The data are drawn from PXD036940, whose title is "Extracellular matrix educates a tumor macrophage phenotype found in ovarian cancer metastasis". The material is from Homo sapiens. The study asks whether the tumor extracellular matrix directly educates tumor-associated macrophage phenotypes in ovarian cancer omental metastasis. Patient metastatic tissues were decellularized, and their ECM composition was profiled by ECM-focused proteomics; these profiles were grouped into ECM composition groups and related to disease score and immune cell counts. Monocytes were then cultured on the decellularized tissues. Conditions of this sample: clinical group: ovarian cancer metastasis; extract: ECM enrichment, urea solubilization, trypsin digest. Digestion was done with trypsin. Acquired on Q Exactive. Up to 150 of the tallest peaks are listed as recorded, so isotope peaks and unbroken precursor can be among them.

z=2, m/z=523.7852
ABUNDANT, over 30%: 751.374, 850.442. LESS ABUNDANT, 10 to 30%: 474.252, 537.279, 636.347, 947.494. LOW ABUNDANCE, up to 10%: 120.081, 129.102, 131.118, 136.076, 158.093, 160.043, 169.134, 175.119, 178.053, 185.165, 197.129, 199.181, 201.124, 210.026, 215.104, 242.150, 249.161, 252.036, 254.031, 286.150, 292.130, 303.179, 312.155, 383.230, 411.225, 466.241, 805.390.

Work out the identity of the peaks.
- 136.076: immonium Y
- 158.093: y1-NH3
- 169.134: a2
- 175.119: y1
- 197.129: b2
- 215.104: internal-VD
- 286.150: y2-NH3
- 292.130: internal-YQ
- 303.179: y2
- 312.155: internal-PVD
- 383.230: a4
- 411.225: b4
- 466.241: y3
- 474.252: y8^2
- 537.279: y4
- 636.347: y5
- 751.374: y6
- 850.442: y7
- 947.494: y8

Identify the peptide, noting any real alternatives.
#1 VPVDVAYQR (very high, 99%)

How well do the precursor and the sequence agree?
theoretical_mz=523.7851; error=+0.2 ppm.

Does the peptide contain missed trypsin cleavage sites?
Zero.